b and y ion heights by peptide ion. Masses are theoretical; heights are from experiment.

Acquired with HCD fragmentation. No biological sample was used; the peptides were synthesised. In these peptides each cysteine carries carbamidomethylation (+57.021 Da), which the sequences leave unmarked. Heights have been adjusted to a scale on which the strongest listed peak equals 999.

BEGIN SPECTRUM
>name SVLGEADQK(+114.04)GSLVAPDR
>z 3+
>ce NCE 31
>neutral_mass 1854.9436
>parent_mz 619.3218
m/z=175.119; relInt=280; annotation=y1 | m/z=187.108; relInt=639; annotation=b2 | m/z=194.103; relInt=30; annotation=y3²⁺ | m/z=290.146; relInt=20; annotation=y2 | m/z=300.192; relInt=90; annotation=b3 | m/z=357.213; relInt=20; annotation=b4 | m/z=387.199; relInt=709; annotation=y3 | m/z=458.236; relInt=999; annotation=y4
m/z=528.793; relInt=30; annotation=y9²⁺ | m/z=557.304; relInt=649; annotation=y5 | m/z=592.823; relInt=50; annotation=y10²⁺ | m/z=650.336; relInt=40; annotation=y11²⁺ | m/z=670.388; relInt=210; annotation=y6 | m/z=685.855; relInt=90; annotation=y12²⁺ | m/z=750.376; relInt=70; annotation=y13²⁺ | m/z=778.887; relInt=270; annotation=y14²⁺
m/z=800.378; relInt=40; annotation=b8 | m/z=814.442; relInt=629; annotation=y8 | m/z=835.429; relInt=280; annotation=y15²⁺ | m/z=1056.580; relInt=110; annotation=y9 | m/z=1099.538; relInt=50; annotation=b10 | m/z=1184.638; relInt=30; annotation=y10 | m/z=1299.665; relInt=50; annotation=y11
END SPECTRUM

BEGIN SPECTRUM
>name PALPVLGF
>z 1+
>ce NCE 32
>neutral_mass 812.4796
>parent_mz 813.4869
m/z=166.086; relInt=100; annotation=y1 | m/z=169.097; relInt=430; annotation=b2 | m/z=223.108; relInt=100; annotation=y2 | m/z=282.181; relInt=689; annotation=b3 | m/z=336.192; relInt=310; annotation=y3 | m/z=379.234; relInt=300; annotation=b4 | m/z=478.302; relInt=549; annotation=b5 | m/z=532.313; relInt=999; annotation=y5
m/z=591.386; relInt=260; annotation=b6 | m/z=645.397; relInt=170; annotation=y6 | m/z=648.408; relInt=50; annotation=b7
END SPECTRUM

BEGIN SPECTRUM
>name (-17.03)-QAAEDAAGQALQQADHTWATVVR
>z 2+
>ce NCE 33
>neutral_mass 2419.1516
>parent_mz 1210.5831
m/z=175.119; relInt=330; annotation=y1 | m/z=254.114; relInt=110; annotation=b3 | m/z=274.187; relInt=180; annotation=y2 | m/z=373.256; relInt=170; annotation=y3 | m/z=383.156; relInt=210; annotation=b4 | m/z=474.303; relInt=270; annotation=y4 | m/z=498.183; relInt=859; annotation=b5 | m/z=545.341; relInt=390; annotation=y5
m/z=569.220; relInt=999; annotation=b6 | m/z=640.257; relInt=559; annotation=b7 | m/z=642.328; relInt=30; annotation=y11²⁺ | m/z=706.357; relInt=50; annotation=y12²⁺ | m/z=731.420; relInt=380; annotation=y6 | m/z=762.900; relInt=130; annotation=y13²⁺ | m/z=798.418; relInt=210; annotation=y14²⁺ | m/z=825.337; relInt=60; annotation=b9
m/z=832.468; relInt=340; annotation=y7 | m/z=862.447; relInt=70; annotation=y15²⁺ | m/z=890.958; relInt=320; annotation=y16²⁺ | m/z=896.374; relInt=569; annotation=b10 | m/z=926.477; relInt=170; annotation=y17²⁺ | m/z=961.995; relInt=240; annotation=y18²⁺ | m/z=969.526; relInt=649; annotation=y8 | m/z=1009.458; relInt=30; annotation=b11
m/z=1019.509; relInt=80; annotation=y19²⁺ | m/z=1084.030; relInt=30; annotation=y20²⁺ | m/z=1084.553; relInt=300; annotation=y9 | m/z=1119.549; relInt=20; annotation=y21²⁺ | m/z=1155.591; relInt=400; annotation=y10 | m/z=1283.649; relInt=370; annotation=y11 | m/z=1336.613; relInt=10; annotation=b14 | m/z=1411.708; relInt=390; annotation=y12
m/z=1524.792; relInt=290; annotation=y13 | m/z=1588.699; relInt=50; annotation=b16 | m/z=1595.829; relInt=290; annotation=y14 | m/z=1689.746; relInt=40; annotation=b17 | m/z=1723.887; relInt=40; annotation=y15 | m/z=1780.909; relInt=160; annotation=y16 | m/z=1851.946; relInt=60; annotation=y17 | m/z=1875.826; relInt=20; annotation=b18
m/z=1922.983; relInt=10; annotation=y18 | m/z=1946.863; relInt=20; annotation=b19
END SPECTRUM

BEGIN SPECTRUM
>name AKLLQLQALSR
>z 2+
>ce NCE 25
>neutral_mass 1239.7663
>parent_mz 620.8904
m/z=175.119; relInt=90; annotation=y1 | m/z=200.139; relInt=619; annotation=b2 | m/z=262.151; relInt=160; annotation=y2 | m/z=313.223; relInt=360; annotation=b3 | m/z=375.235; relInt=80; annotation=y3 | m/z=408.240; relInt=20; annotation=y7²⁺ | m/z=426.307; relInt=240; annotation=b4 | m/z=446.272; relInt=210; annotation=y4
m/z=464.782; relInt=30; annotation=y8²⁺ | m/z=521.324; relInt=70; annotation=y9²⁺ | m/z=554.366; relInt=140; annotation=b5 | m/z=574.331; relInt=400; annotation=y5 | m/z=585.372; relInt=240; annotation=y10²⁺ | m/z=667.450; relInt=180; annotation=b6 | m/z=687.415; relInt=589; annotation=y6 | m/z=795.509; relInt=80; annotation=b7
m/z=815.473; relInt=899; annotation=y7 | m/z=866.546; relInt=40; annotation=b8 | m/z=928.557; relInt=979; annotation=y8 | m/z=979.630; relInt=80; annotation=b9 | m/z=1041.641; relInt=999; annotation=y9 | m/z=1066.662; relInt=50; annotation=b10
END SPECTRUM

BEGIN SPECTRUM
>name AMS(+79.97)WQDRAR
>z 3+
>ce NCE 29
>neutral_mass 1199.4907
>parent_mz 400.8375
m/z=175.119; relInt=420; annotation=y1 | m/z=201.632; relInt=559; annotation=y3²⁺ | m/z=203.085; relInt=140; annotation=b2 | m/z=246.156; relInt=90; annotation=y2 | m/z=259.146; relInt=90; annotation=y4²⁺ | m/z=323.175; relInt=340; annotation=y5²⁺ | m/z=402.257; relInt=190; annotation=y3 | m/z=416.215; relInt=999; annotation=y6²⁺
m/z=499.714; relInt=330; annotation=y7²⁺
END SPECTRUM

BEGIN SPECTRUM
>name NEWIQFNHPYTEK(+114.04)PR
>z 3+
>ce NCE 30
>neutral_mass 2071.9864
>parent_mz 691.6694
m/z=175.119; relInt=50; annotation=y1 | m/z=244.093; relInt=519; annotation=b2 | m/z=272.172; relInt=310; annotation=y2 | m/z=430.172; relInt=380; annotation=b3 | m/z=502.762; relInt=120; annotation=y7²⁺ | m/z=514.310; relInt=110; annotation=y3 | m/z=543.256; relInt=30; annotation=b4 | m/z=571.291; relInt=130; annotation=y8²⁺
m/z=628.313; relInt=80; annotation=y9²⁺ | m/z=643.352; relInt=60; annotation=y4 | m/z=701.847; relInt=170; annotation=y10²⁺ | m/z=744.400; relInt=130; annotation=y5 | m/z=765.876; relInt=320; annotation=y11²⁺ | m/z=822.418; relInt=509; annotation=y12²⁺ | m/z=907.463; relInt=310; annotation=y6 | m/z=915.458; relInt=320; annotation=y13²⁺
m/z=1004.516; relInt=999; annotation=y7 | m/z=1141.575; relInt=130; annotation=y8 | m/z=1255.618; relInt=70; annotation=y9
END SPECTRUM

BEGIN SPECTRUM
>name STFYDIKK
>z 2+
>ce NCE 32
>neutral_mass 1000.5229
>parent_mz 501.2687
m/z=147.113; relInt=170; annotation=y1 | m/z=189.087; relInt=480; annotation=b2 | m/z=275.208; relInt=320; annotation=y2 | m/z=333.695; relInt=10; annotation=y5²⁺ | m/z=336.155; relInt=30; annotation=b3 | m/z=388.292; relInt=260; annotation=y3 | m/z=407.229; relInt=310; annotation=y6²⁺ | m/z=457.753; relInt=140; annotation=y7²⁺
m/z=503.319; relInt=350; annotation=y4 | m/z=614.246; relInt=30; annotation=b5 | m/z=666.382; relInt=799; annotation=y5 | m/z=813.451; relInt=999; annotation=y6 | m/z=914.498; relInt=50; annotation=y7
END SPECTRUM

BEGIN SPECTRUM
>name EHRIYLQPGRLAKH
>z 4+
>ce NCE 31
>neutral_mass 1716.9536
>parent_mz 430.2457
m/z=156.077; relInt=999; annotation=y1 | m/z=260.161; relInt=30; annotation=y7³⁺ | m/z=267.109; relInt=20; annotation=b2 | m/z=284.172; relInt=10; annotation=y2 | m/z=312.701; relInt=20; annotation=y5²⁺ | m/z=350.182; relInt=40; annotation=b5²⁺ | m/z=389.738; relInt=390; annotation=y7²⁺ | m/z=406.724; relInt=70; annotation=b6²⁺
m/z=423.210; relInt=40; annotation=b3 | m/z=453.767; relInt=30; annotation=y8²⁺ | m/z=470.754; relInt=30; annotation=b7²⁺ | m/z=484.625; relInt=60; annotation=y12³⁺ | m/z=510.309; relInt=60; annotation=y9²⁺ | m/z=519.280; relInt=50; annotation=b8²⁺ | m/z=521.635; relInt=20; annotation=b13³⁺ | m/z=530.311; relInt=50; annotation=y13³⁺
m/z=536.294; relInt=20; annotation=b4 | m/z=591.841; relInt=20; annotation=y10²⁺ | m/z=624.394; relInt=130; annotation=y5 | m/z=699.357; relInt=50; annotation=b5 | m/z=778.468; relInt=120; annotation=y7 | m/z=812.441; relInt=50; annotation=b6 | m/z=906.527; relInt=10; annotation=y8 | m/z=940.500; relInt=20; annotation=b7
END SPECTRUM

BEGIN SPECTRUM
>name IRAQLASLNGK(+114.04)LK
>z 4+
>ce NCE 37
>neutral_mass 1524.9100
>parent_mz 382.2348
m/z=147.113; relInt=110; annotation=y1 | m/z=235.148; relInt=40; annotation=b4²⁺ | m/z=251.671; relInt=20; annotation=y3²⁺ | m/z=260.197; relInt=160; annotation=y2 | m/z=270.192; relInt=160; annotation=b2 | m/z=341.230; relInt=160; annotation=b3 | m/z=469.288; relInt=999; annotation=b4 | m/z=502.335; relInt=160; annotation=y3
m/z=559.356; relInt=240; annotation=y4 | m/z=582.372; relInt=250; annotation=b5 | m/z=653.409; relInt=70; annotation=b6 | m/z=673.399; relInt=80; annotation=y5 | m/z=740.441; relInt=50; annotation=b7 | m/z=786.483; relInt=10; annotation=y6
END SPECTRUM

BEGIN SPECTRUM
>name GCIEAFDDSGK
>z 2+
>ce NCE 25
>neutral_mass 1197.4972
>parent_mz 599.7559
m/z=147.113; relInt=10; annotation=y1 | m/z=204.134; relInt=30; annotation=y2 | m/z=218.059; relInt=999; annotation=b2 | m/z=291.166; relInt=60; annotation=y3 | m/z=331.143; relInt=260; annotation=b3 | m/z=406.193; relInt=70; annotation=y4 | m/z=460.186; relInt=100; annotation=b4 | m/z=491.230; relInt=120; annotation=y9²⁺
m/z=521.220; relInt=140; annotation=y5 | m/z=531.223; relInt=60; annotation=b5 | m/z=571.245; relInt=50; annotation=y10²⁺ | m/z=668.289; relInt=360; annotation=y6 | m/z=678.292; relInt=20; annotation=b6 | m/z=739.326; relInt=589; annotation=y7 | m/z=868.368; relInt=949; annotation=y8 | m/z=981.452; relInt=639; annotation=y9
END SPECTRUM

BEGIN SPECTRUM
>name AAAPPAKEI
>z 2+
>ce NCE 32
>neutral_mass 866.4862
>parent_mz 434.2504
m/z=132.102; relInt=60; annotation=y1 | m/z=143.081; relInt=809; annotation=b2 | m/z=214.119; relInt=170; annotation=b3 | m/z=279.168; relInt=80; annotation=y5²⁺ | m/z=311.171; relInt=20; annotation=b4 | m/z=327.695; relInt=709; annotation=y6²⁺ | m/z=363.213; relInt=10; annotation=y7²⁺ | m/z=389.239; relInt=150; annotation=y3
m/z=408.224; relInt=60; annotation=b5 | m/z=460.277; relInt=50; annotation=y4 | m/z=557.329; relInt=679; annotation=y5 | m/z=654.382; relInt=999; annotation=y6 | m/z=725.419; relInt=60; annotation=y7 | m/z=736.399; relInt=20; annotation=b8
END SPECTRUM

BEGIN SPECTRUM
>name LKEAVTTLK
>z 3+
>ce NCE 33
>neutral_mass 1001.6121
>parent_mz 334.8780
m/z=147.113; relInt=999; annotation=y1 | m/z=221.637; relInt=10; annotation=b4²⁺ | m/z=231.650; relInt=20; annotation=y4²⁺ | m/z=242.186; relInt=260; annotation=b2 | m/z=260.197; relInt=649; annotation=y2 | m/z=361.245; relInt=470; annotation=y3 | m/z=371.229; relInt=220; annotation=b3 | m/z=442.266; relInt=250; annotation=b4
m/z=445.271; relInt=20; annotation=y8²⁺ | m/z=462.292; relInt=589; annotation=y4 | m/z=541.334; relInt=50; annotation=b5 | m/z=561.361; relInt=30; annotation=y5 | m/z=632.398; relInt=20; annotation=y6 | m/z=642.382; relInt=40; annotation=b6 | m/z=743.430; relInt=30; annotation=b7 | m/z=761.440; relInt=30; annotation=y7
END SPECTRUM